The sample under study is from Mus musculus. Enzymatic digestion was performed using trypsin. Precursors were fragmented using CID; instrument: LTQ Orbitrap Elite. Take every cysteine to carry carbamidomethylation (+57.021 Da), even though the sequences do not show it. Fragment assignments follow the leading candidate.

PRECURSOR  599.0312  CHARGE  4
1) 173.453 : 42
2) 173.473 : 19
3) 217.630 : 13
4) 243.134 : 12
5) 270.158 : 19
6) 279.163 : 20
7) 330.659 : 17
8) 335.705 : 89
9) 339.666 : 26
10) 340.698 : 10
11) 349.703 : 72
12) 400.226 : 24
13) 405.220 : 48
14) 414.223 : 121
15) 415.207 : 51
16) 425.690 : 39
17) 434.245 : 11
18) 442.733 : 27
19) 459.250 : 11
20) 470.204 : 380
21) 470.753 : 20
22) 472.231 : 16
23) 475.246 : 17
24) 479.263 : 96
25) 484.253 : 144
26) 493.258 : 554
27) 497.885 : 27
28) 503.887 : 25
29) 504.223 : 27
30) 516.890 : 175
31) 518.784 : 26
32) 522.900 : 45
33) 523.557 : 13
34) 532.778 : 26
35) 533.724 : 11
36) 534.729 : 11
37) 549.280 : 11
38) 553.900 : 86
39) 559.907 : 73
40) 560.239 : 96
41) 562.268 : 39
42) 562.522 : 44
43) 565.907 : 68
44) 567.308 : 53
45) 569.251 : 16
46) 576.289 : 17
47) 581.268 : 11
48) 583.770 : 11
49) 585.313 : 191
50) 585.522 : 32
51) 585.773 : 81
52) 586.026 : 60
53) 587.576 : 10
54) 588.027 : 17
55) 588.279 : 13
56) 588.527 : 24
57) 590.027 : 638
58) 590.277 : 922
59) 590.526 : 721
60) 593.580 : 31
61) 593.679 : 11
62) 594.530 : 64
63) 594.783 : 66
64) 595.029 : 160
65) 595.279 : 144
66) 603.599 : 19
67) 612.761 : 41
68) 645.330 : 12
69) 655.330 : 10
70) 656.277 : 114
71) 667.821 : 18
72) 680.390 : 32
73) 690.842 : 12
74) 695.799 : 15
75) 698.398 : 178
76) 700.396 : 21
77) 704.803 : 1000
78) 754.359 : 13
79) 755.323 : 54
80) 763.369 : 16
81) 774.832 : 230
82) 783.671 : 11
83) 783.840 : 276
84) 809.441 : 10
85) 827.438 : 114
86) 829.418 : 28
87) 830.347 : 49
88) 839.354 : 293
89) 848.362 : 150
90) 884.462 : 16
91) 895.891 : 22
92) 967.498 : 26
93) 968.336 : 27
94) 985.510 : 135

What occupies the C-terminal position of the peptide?
Lysine [K].

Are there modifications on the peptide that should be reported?
No, there is none to report.

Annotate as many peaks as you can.
217.630 y3^2
243.134 int(LE)
330.659 y5-H2O^2
339.666 y5^2
340.698 b5-H2O^2
349.703 b5^2
405.220 b6-H2O^2
414.223 b6^2
425.690 y7^2
442.733 b7^2
470.204 y13^3
472.231 b3
484.253 b8-H2O^2
493.258 b8^2
503.887 y14^3
504.223 y14^3+i
522.900 y15^3
532.778 b9-H2O^2
533.724 y9^2
549.280 y4
560.239 y10-H2O^2
565.907 y16^3
567.308 b4-H2O
569.251 y10^2
576.289 b10-H2O^2
585.313 b4
594.530 parent-H2O^4
594.783 parent-H2O^4+i
595.029 parent-H2O^4+2i
595.279 parent-H2O^4+3i
603.599 y17^3
612.761 y11^2
655.330 b12-H2O^2
656.277 y12^2
680.390 b5-H2O
695.799 y13-H2O^2
698.398 b5
704.803 y13^2
755.323 y14^2
763.369 b14-H2O^2
774.832 y15-H2O^2
783.840 y15^2
827.438 b6
839.354 y16-H2O^2
848.362 y16^2
884.462 b7
895.891 y17-H2O^2
967.498 b8-H2O
985.510 b8

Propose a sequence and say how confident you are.
ERWLLEGTPSSASEGDEDMRK
Reliability: very high
Lower-ranked matches: none

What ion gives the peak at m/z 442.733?
mz=442.733; ion=b7^2; description=the first 7 residues (ERWLLEG), charge 2+